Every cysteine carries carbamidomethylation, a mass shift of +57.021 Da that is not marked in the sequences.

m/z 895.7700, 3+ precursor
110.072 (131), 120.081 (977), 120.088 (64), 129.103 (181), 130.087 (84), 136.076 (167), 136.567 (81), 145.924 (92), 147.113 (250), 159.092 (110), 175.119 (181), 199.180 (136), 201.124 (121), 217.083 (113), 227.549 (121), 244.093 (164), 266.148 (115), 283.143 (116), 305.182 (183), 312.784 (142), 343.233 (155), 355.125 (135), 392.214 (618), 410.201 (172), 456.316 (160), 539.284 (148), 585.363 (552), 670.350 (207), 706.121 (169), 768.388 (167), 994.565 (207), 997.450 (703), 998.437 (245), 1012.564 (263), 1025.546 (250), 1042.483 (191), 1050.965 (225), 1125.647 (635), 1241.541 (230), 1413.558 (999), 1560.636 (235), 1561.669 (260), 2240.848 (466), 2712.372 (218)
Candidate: TKLLEPSVGSLFGDDEDDDLFSSAK
Match probability: 99%
Intensity explained: 60% | Cleavages seen: 11 of 24 | Order taken from the database: T1-L3, P6-S10, G13-E16, D17-L20, S23-A24
Fragment matches: {"y_13": 1413.558, "imm F": 120.081, "y_9": 997.450, "b_11": 1125.647, "y_4": 392.214, "b_5": 585.363, "b_10": 1012.564, "y_1": 147.113, "y_14": 1560.636, "y_20²⁺": 1050.965, "b_10-H2O": 994.565, "y_3": 305.182, "y_1-H2O": 129.103, "b_4": 456.316, "b_3": 343.233, "y_5": 539.284, "y_2-NH3": 201.124, "y_1-NH3": 130.087}

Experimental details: The biological material was derived from Homo sapiens. Protein digestion was performed with trypsin. Fragmentation by HCD.